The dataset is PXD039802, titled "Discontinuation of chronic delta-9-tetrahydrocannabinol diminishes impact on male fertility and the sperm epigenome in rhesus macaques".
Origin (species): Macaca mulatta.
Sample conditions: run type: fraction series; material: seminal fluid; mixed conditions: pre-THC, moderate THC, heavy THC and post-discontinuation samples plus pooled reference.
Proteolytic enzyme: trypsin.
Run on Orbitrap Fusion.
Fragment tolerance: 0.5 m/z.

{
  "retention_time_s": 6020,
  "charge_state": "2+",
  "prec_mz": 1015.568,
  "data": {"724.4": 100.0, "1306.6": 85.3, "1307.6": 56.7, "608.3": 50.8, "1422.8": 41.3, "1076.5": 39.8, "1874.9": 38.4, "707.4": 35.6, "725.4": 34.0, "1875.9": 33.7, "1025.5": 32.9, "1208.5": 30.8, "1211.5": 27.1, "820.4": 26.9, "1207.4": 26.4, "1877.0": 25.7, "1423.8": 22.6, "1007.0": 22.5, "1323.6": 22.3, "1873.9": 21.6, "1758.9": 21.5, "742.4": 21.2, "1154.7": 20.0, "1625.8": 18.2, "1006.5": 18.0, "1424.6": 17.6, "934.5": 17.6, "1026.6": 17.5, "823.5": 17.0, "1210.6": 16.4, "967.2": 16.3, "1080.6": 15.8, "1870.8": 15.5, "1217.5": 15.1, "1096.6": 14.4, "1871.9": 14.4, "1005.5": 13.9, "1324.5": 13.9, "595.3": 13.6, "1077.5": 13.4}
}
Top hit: (tmtpro)-TSDVLNAAMVPLIEPR
ID confidence: firm
Intensity explained: 64%
Precursor neutral mass: 2029.121 Da
Labelled peaks:
ion	m/z
y6+	724.4
y7+	823.5
y9+	1025.5
y10+	1096.6
y11+	1210.6
y12+	1323.6
y13+	1422.8
b3+	608.3
b4+	707.4
b5+	820.4
b6+	934.5
b7+	1005.5
b8+	1076.5
b10+	1306.6
b14+	1758.9
prec-H2O++	1006.5
y6+ 13C	725.4
y9+ 13C	1026.6
b8+ 13C	1077.5
b10+ 13C	1307.6
y12+ 13C	1324.5
y13+ 13C	1423.8